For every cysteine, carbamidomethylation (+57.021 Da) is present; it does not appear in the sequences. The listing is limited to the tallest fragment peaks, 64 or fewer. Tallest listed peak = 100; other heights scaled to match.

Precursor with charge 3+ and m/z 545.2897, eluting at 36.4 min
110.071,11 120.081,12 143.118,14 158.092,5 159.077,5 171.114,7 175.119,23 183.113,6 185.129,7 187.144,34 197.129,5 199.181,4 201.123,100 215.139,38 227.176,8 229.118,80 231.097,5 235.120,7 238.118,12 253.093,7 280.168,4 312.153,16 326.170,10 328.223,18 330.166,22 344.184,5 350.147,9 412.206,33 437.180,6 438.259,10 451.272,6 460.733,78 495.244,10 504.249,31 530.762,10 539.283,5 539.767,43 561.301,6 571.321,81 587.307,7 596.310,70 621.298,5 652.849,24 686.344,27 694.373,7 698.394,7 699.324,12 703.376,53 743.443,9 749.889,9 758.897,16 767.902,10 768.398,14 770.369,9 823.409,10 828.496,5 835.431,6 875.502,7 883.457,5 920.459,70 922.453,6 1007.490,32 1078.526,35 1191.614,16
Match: VETLLASPHDPLADR
Reliability: 99%
Other contenders: n/a
PTMs: none | Precursor mass error: +0.1 ppm | Matched intensity: 88% | Cleavages seen: 11 of 14 | Neutral mass: 1632.847 Da | Order not fixed by the main ion series: P11-D14
Interpreted peaks: {"imm H": 110.071, "y1-NH3": 158.092, "int(AS)": 159.077, "y1": 175.119, "int(LA)": 185.129, "int(TL-CO)": 187.144, "int(TL-H2O)": 197.129, "int(LL-CO)": 199.181, "a2": 201.123, "int(TL)": 215.139, "int(LL)": 227.176, "b2": 229.118, "int(ET)": 231.097, "int(PH)": 235.120, "int(HD)": 253.093, "b3-H2O": 312.153, "int(DPL)": 326.170, "int(TLL)": 328.223, "b3": 330.166, "int(ETL)": 344.184, "int(PHD)": 350.147, "y7++": 412.206, "int(SPHD)": 437.180, "y8++": 460.733, "y9-H2O++": 495.244, "y9++": 504.249, "y10-H2O++": 530.762, "prec-H2O+++": 539.283, "y10++": 539.767, "y5": 571.321, "y11-H2O++": 587.307, "y11++": 596.310, "y12++": 652.849, "y6": 686.344, "y13-H2O++": 694.373, "y13++": 703.376, "y14-H2O++": 758.897, "y14++": 767.902, "y14++ M+1": 768.398, "y7": 823.409, "y8": 920.459, "y9": 1007.490, "y10": 1078.526, "y11": 1191.614}

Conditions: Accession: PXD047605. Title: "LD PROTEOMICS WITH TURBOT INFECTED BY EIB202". The biological material was derived from Scophthalmus maximus. Conditions of this sample: material: liver lipid droplets; time: 48 hours post-injection; treatment: PBS injection (control). The proteins were cleaved with trypsin. The mass spectrometer used was Q Exactive HF, with HCD as the fragmentation method.